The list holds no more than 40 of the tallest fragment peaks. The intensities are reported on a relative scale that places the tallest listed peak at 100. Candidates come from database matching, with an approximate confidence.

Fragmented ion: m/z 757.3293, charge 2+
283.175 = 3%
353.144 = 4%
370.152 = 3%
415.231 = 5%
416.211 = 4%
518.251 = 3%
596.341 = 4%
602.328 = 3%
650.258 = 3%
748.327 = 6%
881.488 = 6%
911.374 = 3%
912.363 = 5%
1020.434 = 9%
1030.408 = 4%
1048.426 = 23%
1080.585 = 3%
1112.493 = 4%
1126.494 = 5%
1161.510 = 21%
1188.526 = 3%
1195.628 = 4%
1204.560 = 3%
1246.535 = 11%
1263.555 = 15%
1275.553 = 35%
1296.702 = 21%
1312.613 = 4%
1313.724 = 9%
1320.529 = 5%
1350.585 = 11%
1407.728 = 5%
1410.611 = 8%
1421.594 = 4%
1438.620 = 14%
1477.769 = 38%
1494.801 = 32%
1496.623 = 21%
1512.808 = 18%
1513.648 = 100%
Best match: YSHDFNFHINYG [99%]
PTMs: none; Elemental formula: C71H88N18O20; Monoisotopic mass: 1512.6422 Da; Mass error: +1.2 ppm; Backbone bonds with an ion: 9 of 11; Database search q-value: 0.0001; Source protein: Hypoxia up-regulated protein 1 (Hyou1, Q9JKR6); Organism: Mus musculus; Precursor neutral mass: 1512.644 Da; Peptide ends: one end was not made by the enzyme; Stretches of unproven order: D4-F5, N6-F7
Annotated peaks: 1513.648 -> parent | 1275.553 -> b10 | 1048.426 -> b8 | 1161.510 -> b9 | 1263.555 -> y10 | 1438.620 -> b11 | 1246.535 -> y10-NH3 | 1350.585 -> y11 | 1020.434 -> a8 | 748.327 -> parent-H2O 2+ | 1126.494 -> y9 | 1030.408 -> b8-H2O | 353.144 -> y3 | 1421.594 -> b11-NH3 | 650.258 -> b5 | 370.152 -> b3-H2O | 911.374 -> b7

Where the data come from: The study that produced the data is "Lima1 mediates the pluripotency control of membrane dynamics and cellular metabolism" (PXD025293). Sample organism: Mus musculus. Experimental condition: treatment: proximity-dependent biotinylation of Lima1 interactors; extract: anti-biotin antibody enrichment of biotinylated peptides. The sample was digested using trypsin. Source instrument: timsTOF Pro. The peak lists were processed by MaxQuant, which moves fragments of known charge to their 1+ m/z.